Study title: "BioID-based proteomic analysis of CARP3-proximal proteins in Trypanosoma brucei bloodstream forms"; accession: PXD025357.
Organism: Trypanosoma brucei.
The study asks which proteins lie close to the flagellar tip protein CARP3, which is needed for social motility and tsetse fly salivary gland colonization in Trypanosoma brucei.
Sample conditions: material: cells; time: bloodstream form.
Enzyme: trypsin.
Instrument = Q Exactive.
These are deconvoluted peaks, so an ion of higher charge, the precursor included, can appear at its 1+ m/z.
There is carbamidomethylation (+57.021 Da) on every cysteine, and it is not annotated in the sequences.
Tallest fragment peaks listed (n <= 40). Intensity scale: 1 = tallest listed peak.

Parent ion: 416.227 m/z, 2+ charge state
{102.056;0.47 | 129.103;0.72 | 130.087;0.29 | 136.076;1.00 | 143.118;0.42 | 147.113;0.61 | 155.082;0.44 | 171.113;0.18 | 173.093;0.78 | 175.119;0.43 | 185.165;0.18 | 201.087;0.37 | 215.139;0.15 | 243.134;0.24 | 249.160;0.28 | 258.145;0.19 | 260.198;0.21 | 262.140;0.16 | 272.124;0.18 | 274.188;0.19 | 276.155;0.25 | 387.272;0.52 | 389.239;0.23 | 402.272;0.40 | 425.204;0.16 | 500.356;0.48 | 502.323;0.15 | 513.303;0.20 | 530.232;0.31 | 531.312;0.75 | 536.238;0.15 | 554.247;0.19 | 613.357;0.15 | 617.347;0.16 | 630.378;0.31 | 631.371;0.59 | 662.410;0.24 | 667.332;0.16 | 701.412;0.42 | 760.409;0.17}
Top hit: AEELLEK
Confidence in the match: good
Also possible: AEEIIEK (speculative)
These differ only by I and L, which have the same mass.
Modifications: none; Matched intensity: 39%; Backbone bonds with an ion: 6 of 6; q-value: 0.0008; Measured neutral mass: 830.439 Da; Order not fixed by the main ion series: none
Ions assigned (top candidate): 102.056 is imm E | 129.103 is y1-H2O | 130.087 is y1-NH3 | 147.113 is y1 | 173.093 is a2 | 201.087 is b2 | 258.145 is y2-H2O | 276.155 is y2 | 389.239 is y3 | 425.204 is b4-H2O | 502.323 is y4 | 613.357 is y5-H2O | 631.371 is y5 | 667.332 is b6-H2O | 760.409 is y6